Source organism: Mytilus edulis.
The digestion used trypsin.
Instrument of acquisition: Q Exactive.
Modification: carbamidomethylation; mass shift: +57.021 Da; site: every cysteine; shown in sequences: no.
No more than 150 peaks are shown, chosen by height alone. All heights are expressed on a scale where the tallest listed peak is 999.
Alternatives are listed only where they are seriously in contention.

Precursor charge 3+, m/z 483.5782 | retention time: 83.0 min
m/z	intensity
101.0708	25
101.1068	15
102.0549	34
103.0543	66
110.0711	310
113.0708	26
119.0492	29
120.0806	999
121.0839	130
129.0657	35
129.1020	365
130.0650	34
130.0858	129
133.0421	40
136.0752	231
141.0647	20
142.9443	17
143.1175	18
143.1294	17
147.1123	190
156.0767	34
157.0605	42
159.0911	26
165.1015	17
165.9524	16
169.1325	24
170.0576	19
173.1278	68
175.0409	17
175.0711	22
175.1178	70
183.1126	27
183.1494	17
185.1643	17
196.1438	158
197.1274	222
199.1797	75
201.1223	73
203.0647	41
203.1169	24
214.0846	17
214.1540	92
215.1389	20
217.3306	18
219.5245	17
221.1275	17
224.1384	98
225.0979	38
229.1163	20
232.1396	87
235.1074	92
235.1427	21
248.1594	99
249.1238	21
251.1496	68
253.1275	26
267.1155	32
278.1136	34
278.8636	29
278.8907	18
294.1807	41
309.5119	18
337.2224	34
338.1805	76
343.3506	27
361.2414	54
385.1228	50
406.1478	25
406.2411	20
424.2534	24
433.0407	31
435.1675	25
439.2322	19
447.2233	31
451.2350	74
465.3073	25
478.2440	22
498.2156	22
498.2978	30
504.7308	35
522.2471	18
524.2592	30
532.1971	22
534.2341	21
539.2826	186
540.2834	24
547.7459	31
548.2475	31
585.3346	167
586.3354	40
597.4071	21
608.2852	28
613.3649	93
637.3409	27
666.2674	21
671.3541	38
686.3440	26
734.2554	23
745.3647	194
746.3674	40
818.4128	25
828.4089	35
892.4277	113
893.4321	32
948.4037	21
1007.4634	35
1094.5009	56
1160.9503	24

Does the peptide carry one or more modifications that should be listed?
No, nothing to report.

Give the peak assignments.
101.07: a1
101.11: K immonium
110.07: H immonium
120.08: F immonium
121.08: F immonium iso1
129.10: y1-H2O
130.09: y1-NH3
133.04: C(cam) immonium
147.11: y1
173.13: LS-CO internal
175.07: SD-CO internal
183.11: LS-H2O internal
197.13: LT-H2O internal
201.12: LS internal
203.06: SD internal
214.15: a2
215.14: LT internal
224.14: b2-H2O
225.10: SH internal
248.16: y2
251.15: HL internal
337.22: b3-H2O
338.18: SHL internal
361.24: y3
424.25: b4-H2O
498.30: y4
532.20: FCSH internal
539.28: b5-H2O
540.28: b5-H2O iso1
547.75: y9++
548.25: y9++ iso1
585.33: y5
586.34: y5 iso1
686.34: b6-H2O
745.36: y6
746.37: y6 iso1
892.43: y7
893.43: y7 iso1
1007.46: y8
1094.50: y9

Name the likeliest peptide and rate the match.
QLLSDFCSHLTK
P(correct): 99%

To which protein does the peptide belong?
COP9 signalosome complex subunit 4 (MEDL_24758, A0A8S3RWI4), residues 577 to 588.

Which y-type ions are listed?
y1, y2, y3, y4, y5, y6, y7, y8 and y9.

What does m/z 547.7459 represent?
The peak at m/z 547.7459 is y9++: the last 9 residues (SDFCSHLTK), charge 2+.